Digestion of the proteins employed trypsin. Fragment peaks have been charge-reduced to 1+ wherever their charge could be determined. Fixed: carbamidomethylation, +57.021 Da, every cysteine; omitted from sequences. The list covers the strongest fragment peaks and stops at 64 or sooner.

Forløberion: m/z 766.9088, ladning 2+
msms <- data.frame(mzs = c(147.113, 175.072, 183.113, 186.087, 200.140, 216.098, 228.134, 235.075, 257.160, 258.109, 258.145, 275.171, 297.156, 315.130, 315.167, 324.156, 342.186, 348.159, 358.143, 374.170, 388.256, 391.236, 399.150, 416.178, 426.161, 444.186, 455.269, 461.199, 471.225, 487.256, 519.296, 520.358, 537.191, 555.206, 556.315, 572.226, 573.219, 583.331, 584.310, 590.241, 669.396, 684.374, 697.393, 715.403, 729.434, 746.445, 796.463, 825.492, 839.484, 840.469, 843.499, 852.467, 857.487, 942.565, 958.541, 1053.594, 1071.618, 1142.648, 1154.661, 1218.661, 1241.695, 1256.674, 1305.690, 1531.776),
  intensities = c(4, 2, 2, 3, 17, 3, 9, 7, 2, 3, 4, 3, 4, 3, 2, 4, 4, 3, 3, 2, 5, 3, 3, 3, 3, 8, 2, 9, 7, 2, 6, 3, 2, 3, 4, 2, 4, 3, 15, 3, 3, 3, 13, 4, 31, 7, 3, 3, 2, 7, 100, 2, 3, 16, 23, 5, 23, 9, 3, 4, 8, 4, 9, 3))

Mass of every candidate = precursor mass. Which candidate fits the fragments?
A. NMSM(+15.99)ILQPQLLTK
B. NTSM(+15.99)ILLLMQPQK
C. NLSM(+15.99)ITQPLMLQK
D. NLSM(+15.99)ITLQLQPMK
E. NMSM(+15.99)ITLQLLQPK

Chosen: C (NLSM(+15.99)ITQPLMLQK).

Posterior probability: 99%
Fragment annotation: y6 = 729.434; y9 = 1071.618; y8 = 958.541; a2 = 200.140; y11 = 1305.690; b2 = 228.134; y11-CH4SO = 1241.695; y7-NH3 = 840.469; y4 = 519.296; y3 = 388.256; y10 = 1218.661; b3-H2O = 297.156; y1 = 147.113; internal-PLM = 342.186; y2-NH3 = 258.145; y2 = 275.171; y10-CH4SO = 1154.661; internal-LSM(+15.99) = 348.159; y7 = 857.487; internal-PLMLQ = 583.331; b3 = 315.167; internal-PLML = 455.269; y2-H2O = 257.160